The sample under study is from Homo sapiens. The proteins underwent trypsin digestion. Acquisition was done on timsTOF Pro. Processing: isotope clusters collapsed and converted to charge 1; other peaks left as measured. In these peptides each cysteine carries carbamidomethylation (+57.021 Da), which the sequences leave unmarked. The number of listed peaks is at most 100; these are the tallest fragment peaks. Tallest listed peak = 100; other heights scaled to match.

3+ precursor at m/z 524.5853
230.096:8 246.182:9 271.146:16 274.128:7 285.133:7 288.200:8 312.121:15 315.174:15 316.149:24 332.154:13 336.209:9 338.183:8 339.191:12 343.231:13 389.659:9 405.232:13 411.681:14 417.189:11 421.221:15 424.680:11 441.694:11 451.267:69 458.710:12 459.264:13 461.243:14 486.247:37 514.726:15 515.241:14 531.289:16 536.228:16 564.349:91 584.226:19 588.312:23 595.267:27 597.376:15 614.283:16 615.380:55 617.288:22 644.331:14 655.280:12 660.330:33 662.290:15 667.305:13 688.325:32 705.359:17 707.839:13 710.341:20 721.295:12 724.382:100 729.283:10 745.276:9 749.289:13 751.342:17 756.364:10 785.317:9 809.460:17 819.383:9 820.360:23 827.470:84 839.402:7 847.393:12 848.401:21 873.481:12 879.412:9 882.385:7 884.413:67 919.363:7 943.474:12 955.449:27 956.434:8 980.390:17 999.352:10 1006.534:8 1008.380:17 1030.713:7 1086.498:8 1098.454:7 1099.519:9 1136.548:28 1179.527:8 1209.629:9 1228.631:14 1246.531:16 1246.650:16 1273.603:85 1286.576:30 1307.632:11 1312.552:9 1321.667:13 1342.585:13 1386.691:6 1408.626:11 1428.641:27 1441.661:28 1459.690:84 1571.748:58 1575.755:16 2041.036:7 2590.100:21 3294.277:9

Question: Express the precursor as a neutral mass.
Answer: By the relation M = (m/z − 1.00728) × 3, M is 1570.734 Da.

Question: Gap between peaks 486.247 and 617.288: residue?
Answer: The interval measures 131.041 and matches methionine (M), residue mass 131.040.

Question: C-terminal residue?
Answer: R, arginine.

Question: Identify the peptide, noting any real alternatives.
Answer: HGKYMACCLLYR
Match probability: 0.90

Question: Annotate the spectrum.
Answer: {"338.183": "y2", "451.267": "y3", "564.349": "y4", "724.382": "y5", "884.413": "y6", "955.449": "y7", "1086.498": "y8", "417.189": "y9^3", "486.247": "b4", "617.288": "b5", "688.325": "b6", "424.680": "b7^2", "1008.380": "b8", "660.330": "a6", "980.390": "a8"}